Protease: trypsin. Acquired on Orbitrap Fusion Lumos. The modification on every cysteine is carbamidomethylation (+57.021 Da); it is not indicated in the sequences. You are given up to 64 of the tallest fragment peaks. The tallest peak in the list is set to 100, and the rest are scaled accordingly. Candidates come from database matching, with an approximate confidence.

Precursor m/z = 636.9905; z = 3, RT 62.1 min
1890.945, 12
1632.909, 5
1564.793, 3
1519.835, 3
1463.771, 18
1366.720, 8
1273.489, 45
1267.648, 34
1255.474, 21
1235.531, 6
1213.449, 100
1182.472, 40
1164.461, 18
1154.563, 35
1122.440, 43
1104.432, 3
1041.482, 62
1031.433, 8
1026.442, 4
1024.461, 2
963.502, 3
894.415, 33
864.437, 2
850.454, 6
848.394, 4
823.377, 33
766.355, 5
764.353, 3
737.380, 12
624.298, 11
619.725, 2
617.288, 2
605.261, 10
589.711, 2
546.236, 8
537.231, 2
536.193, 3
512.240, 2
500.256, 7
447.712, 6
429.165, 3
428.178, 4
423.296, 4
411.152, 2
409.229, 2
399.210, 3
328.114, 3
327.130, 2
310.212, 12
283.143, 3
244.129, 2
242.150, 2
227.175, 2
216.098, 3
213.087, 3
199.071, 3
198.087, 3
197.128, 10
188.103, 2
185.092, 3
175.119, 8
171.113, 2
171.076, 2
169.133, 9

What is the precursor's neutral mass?
1907.950 Da, the result of (m/z minus 1.00728) times 3.

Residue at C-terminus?
Arginine (R)

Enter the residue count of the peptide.
17 amino acid residues.

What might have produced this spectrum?
QSETPVLLFAGEHTSHR
Estimated probability: 99%

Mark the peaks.
  1041.482 y9
  1154.563 y10
  1267.648 y11
  894.415 y8
  823.377 y7
  1463.771 y13
  737.380 b7-H2O
  310.212 internal PVL
  624.298 b6-H2O
  197.128 internal PV
  169.133 internal PV-CO
  175.119 y1
  1366.720 y12
  500.256 y4
  447.712 y8²⁺
  850.454 b8-H2O
  766.355 y6
  428.178 b4-H2O
  423.296 internal PVLL
  429.165 b4-NH3
  198.087 b2-H2O
  399.210 y3
  216.098 b2
  199.071 b2-NH3
  328.114 b3-NH3
  1024.461 y9-NH3
  188.103 a2
  227.175 internal LL
  327.130 b3-H2O
  512.240 y9-H2O²⁺

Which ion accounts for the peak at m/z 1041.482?
The ion observed at m/z 1041.482 is y9. It represents the last 9 residues (FAGEHTSHR), charge 1+.